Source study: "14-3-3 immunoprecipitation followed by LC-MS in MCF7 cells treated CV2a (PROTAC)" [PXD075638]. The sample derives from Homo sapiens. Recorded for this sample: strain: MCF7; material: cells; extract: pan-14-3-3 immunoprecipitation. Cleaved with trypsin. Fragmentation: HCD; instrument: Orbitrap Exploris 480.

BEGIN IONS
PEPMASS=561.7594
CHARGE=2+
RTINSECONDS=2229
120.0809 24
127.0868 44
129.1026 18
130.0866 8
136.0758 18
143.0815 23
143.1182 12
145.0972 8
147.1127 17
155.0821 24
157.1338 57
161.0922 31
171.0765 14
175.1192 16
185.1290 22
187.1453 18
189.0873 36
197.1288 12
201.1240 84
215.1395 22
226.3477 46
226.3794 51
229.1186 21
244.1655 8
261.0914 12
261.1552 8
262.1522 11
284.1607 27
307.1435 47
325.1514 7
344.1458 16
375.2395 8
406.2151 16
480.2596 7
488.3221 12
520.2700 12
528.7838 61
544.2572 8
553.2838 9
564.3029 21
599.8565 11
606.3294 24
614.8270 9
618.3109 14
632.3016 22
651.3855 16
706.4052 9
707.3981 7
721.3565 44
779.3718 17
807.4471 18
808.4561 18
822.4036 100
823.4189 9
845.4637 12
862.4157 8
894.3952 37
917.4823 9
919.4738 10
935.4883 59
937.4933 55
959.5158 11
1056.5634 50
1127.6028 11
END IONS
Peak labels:
mz,ion
147.1127,y1
261.1552,y2
632.3016,y6
779.3718,y7
894.3952,y8
229.1186,b2
344.1458,b3
129.1026,y1-H2O
130.0866,y1-NH3
201.1240,a2
120.0809,imm(F)
Candidate peptides:
1. DLDFANDANK: 99%
Calculated mass: 1121.4989 Da; Precursor mass error: +4.7 ppm; Matched intensity: 18%; Bonds covered: 5 of 9; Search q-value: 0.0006; Protein's organism: Homo sapiens; Residues whose order the peaks leave open: D1-L2, A5-A8
Probable second peptide in the scan: GPSTLTAPNGHYILSR (3+), giving b2 155.0821, y1 175.1192, y2 262.1522, y4 488.3221, y5 651.3855, y7 845.4637, y9 1056.5634, y10 1127.6028